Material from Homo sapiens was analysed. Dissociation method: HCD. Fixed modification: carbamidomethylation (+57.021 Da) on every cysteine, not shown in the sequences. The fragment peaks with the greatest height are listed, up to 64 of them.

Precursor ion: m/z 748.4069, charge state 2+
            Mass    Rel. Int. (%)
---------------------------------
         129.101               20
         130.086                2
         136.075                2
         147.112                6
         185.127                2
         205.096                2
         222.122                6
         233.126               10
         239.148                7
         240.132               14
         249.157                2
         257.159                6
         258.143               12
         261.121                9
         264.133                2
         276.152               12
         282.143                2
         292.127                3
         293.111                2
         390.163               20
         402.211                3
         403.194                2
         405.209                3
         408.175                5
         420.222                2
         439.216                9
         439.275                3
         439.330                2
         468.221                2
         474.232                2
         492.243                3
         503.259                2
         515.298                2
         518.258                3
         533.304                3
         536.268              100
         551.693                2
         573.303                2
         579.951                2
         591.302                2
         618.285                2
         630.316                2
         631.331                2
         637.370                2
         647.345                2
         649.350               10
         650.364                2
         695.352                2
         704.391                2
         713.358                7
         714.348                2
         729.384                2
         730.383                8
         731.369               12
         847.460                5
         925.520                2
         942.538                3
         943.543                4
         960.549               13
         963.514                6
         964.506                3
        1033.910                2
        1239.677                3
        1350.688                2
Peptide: KQYLNTVIPYEK - 99%
Modified residues: none; Error: -6.0 ppm; Share of listed intensity explained: 82%; Bond coverage: 9 of 11; Species: Homo sapiens
Annotation:
  129.101 y1-H2O
  130.086 y1-NH3
  136.075 imm Y
  147.112 y1
  233.126 int. PY-CO
  239.148 b2-H2O
  240.132 b2-NH3
  257.159 b2
  258.143 y2-H2O
  261.121 int. PY
  264.133 int. QY-CO
  276.152 y2
  292.127 int. QY
  293.111 int. YE
  390.163 int. PYE
  402.211 b3-H2O
  403.194 b3-NH3
  405.209 int. QYL
  420.222 b3
  439.216 y3
  492.243 int. YLNT
  515.298 b4-H2O
  518.258 y4-H2O
  533.304 b4
  536.268 y4
  630.316 b5-NH3
  631.331 y5-H2O
  647.345 b5
  649.350 y5
  730.383 b6-H2O
  731.369 b6-NH3
  847.460 b7
  942.538 b8-H2O
  960.549 b8
  963.514 y8
  1350.688 y11-NH3